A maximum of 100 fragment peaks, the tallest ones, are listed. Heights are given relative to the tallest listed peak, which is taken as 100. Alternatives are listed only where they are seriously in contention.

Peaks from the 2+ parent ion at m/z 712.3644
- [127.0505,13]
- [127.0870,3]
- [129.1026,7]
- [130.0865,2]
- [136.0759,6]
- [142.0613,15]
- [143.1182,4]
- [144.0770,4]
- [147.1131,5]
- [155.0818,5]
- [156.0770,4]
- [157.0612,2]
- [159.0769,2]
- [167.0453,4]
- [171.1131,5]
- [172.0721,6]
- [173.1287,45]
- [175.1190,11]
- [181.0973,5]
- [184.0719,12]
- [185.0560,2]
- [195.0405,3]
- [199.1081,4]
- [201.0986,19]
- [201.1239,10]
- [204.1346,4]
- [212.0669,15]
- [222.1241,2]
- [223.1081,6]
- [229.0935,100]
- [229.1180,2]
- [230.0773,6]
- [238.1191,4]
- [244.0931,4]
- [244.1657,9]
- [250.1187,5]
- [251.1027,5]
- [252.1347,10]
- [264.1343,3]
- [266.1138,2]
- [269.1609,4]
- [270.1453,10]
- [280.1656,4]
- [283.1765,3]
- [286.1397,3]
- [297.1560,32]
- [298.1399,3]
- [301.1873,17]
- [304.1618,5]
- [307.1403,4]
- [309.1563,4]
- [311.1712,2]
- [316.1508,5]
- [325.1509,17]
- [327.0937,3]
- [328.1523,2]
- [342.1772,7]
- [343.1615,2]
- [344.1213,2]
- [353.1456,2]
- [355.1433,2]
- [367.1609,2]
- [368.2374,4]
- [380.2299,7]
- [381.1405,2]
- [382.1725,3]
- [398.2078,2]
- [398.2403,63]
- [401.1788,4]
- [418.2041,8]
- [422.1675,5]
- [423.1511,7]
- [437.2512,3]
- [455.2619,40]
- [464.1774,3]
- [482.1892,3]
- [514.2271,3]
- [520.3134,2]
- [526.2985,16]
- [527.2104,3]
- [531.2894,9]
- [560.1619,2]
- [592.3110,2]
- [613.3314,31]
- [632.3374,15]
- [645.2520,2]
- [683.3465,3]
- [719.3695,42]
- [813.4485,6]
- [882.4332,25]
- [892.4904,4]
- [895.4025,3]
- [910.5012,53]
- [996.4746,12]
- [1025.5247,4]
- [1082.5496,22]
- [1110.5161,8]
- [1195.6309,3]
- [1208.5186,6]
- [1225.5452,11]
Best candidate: (cam)-NGIGDPTVSAGPPGK, 75%
Peaks accounted for: 127.09 [internal GP-CO], 129.10 [y1-H2O], 130.09 [y1-NH3], 143.12 [internal GI-CO], 144.08 [a1], 147.11 [y1], 155.08 [internal GP], 159.08 [internal SA], 171.11 [internal GI], 172.07 [b1], 173.13 [internal TV-CO], 181.10 [internal PT-H2O], 199.11 [internal PT], 201.10 [a2], 201.12 [internal TV], 204.13 [y2], 212.07 [b2-NH3], 229.09 [b2], 252.13 [internal GPP], 283.18 [y3-H2O], 286.14 [internal IGD], 301.19 [y3], 309.16 [internal GPPG], 325.15 [b3-NH3], 342.18 [b3], 343.16 [internal GIGD], 380.23 [y4-H2O], 382.17 [b4-NH3], 398.24 [y4], 455.26 [y5], 514.23 [b5], 526.30 [y6], 613.33 [y7], 813.45 [y9], 892.49 [y10-H2O], 910.50 [y10], 1025.52 [y11], 1082.55 [y12], 1195.63 [y13]

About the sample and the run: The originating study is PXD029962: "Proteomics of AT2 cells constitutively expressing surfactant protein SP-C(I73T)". Sample organism: Mus musculus. Sample conditions: strain: C57BL/6J; material: isolated lung alveolar type 2 cells; genotype: Sftpc I73T knock-in (I73T/CreERT). Digestion protease: trypsin. Instrument and fragmentation method: Q Exactive HF, HCD.